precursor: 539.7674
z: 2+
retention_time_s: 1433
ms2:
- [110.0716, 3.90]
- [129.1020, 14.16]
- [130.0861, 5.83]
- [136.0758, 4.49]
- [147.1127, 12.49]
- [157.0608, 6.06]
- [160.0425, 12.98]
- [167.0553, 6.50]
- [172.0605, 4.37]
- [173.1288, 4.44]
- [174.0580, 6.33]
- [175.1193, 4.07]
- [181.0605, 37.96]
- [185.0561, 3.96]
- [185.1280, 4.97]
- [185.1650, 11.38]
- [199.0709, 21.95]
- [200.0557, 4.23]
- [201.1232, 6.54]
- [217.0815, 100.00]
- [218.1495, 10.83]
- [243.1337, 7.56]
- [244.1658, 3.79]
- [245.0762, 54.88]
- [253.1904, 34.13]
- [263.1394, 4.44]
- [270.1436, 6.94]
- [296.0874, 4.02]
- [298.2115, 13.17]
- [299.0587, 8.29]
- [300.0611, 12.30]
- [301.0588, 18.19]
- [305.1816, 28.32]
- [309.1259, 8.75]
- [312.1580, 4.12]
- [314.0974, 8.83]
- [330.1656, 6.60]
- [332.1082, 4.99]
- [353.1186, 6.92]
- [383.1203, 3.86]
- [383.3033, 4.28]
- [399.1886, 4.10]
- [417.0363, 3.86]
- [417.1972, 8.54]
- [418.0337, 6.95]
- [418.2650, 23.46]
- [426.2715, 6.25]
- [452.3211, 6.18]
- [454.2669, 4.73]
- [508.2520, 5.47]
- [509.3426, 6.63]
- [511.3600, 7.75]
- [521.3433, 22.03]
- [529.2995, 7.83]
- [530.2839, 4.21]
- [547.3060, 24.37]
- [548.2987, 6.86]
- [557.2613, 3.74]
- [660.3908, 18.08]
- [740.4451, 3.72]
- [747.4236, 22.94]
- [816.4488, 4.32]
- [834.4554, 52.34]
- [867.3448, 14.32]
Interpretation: DESSLELSAK (0.99)
Modifications: none; Theoretical neutral mass: 1077.5190 Da; Precursor mass error: +1.2 ppm; Cleavages seen: 8 of 9; Order not shown by the fragments: D1-E2
What each peak is: y1 (147.1127), y2 (218.1495), y3 (305.1816), y4 (418.2650), y5 (547.3060), y6 (660.3908), y7 (747.4236), y8 (834.4554), b2 (245.0762), b3 (332.1082), y1-H2O (129.1020), y1-NH3 (130.0861), y2-NH3 (201.1232), y5-H2O (529.2995), y5-NH3 (530.2839), y8-H2O (816.4488), b3-H2O (314.0974), a2 (217.0815), int LE (243.1337), int SLE (330.1656), int ESSL (417.1972)

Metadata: enzyme=trypsin. Acquisition details: instrument Q Exactive, fragmentation HCD.